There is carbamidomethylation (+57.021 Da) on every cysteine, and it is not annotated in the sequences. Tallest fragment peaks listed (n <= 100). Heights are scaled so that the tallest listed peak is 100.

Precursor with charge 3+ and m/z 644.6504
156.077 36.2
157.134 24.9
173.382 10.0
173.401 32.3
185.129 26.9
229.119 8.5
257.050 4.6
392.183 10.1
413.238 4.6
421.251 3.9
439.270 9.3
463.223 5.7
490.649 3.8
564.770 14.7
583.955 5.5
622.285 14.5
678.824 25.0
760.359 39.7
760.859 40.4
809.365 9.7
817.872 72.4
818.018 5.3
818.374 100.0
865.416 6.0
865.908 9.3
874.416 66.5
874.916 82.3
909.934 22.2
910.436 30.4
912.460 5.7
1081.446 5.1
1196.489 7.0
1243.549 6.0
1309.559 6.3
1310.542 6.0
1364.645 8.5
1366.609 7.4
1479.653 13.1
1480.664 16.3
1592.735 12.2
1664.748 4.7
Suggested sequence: LAIDYLDTDSRDDLGIH
Match confidence: 0.99
Mods: none | Molecular formula: C83H130N22O31 | Calculated monoisotopic mass: 1930.9272 Da | Mass error: +1.1 ppm | Explained intensity: 82% | Bond coverage: 10 of 16 | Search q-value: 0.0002 | Source protein: Vitamin B12-dependent ribonucleotide reductase (nrdJ, A0A0D8FYV7) | Location: 822-838 | Species: Ferrimicrobium acidiphilum
Assignments: 156.077 y1 | 157.134 a2 | 185.129 b2 | 229.119 internal-ID | 392.183 internal-IDY | 413.238 b4 | 439.270 y4 | 463.223 internal-AIDY | 564.770 y10^2 | 622.285 y11^2 | 678.824 y12^2 | 760.359 y13^2 | 760.859 y13^2 iso1 | 809.365 y14-NH3^2 | 817.872 y14^2 | 818.374 y14^2 iso1 | 865.416 y15-H2O^2 | 865.908 y15-NH3^2 | 874.416 y15^2 | 874.916 y15^2 iso1 | 909.934 y16^2 | 910.436 y16^2 iso1 | 912.460 y8 | 1243.549 y11

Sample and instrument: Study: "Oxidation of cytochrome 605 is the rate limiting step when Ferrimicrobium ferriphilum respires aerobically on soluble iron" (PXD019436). In terms of species, the sample is from Ferrimicrobium acidiphilum DSM 19497. Recorded for this sample: run type: fraction series; strain: DSM 19497; material: cells; fraction: basic reverse phase fraction 07. The enzyme used for digestion was trypsin. Mass spectrometer Orbitrap Fusion, fragmentation HCD.